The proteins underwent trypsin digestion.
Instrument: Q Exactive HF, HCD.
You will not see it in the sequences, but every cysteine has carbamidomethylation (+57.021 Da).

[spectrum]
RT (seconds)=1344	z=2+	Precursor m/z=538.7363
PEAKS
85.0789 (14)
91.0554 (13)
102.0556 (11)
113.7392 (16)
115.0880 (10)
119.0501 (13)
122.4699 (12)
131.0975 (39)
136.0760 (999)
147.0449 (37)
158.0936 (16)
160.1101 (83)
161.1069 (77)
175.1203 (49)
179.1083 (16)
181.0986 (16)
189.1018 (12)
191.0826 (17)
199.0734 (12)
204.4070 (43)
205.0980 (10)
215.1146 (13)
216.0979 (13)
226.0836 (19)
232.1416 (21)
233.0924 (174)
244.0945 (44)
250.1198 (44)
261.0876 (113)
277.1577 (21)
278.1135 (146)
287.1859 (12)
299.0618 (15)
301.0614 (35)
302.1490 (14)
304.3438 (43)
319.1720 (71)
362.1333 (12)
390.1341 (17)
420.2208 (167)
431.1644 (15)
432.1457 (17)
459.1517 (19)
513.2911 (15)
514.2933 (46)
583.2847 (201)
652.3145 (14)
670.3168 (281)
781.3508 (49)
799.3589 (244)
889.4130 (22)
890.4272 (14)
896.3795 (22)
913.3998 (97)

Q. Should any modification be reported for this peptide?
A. Modifications to report: none.

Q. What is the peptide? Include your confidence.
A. YNESYTSGR - 99%

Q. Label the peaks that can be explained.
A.
imm(E): 102.0556
imm(Y): 136.0760
y1-NH3: 158.0936
y1: 175.1203
y2-NH3: 215.1146
internal NE-CO: 216.0979
internal NE-H2O: 226.0836
y2: 232.1416
internal NE: 244.0945
a2: 250.1198
b2-NH3: 261.0876
b2: 278.1135
y3-NH3: 302.1490
y3: 319.1720
b3-NH3: 390.1341
y4: 420.2208
y5: 583.2847
y6: 670.3168
y7-H2O: 781.3508
y7: 799.3589
y8-NH3: 896.3795
y8: 913.3998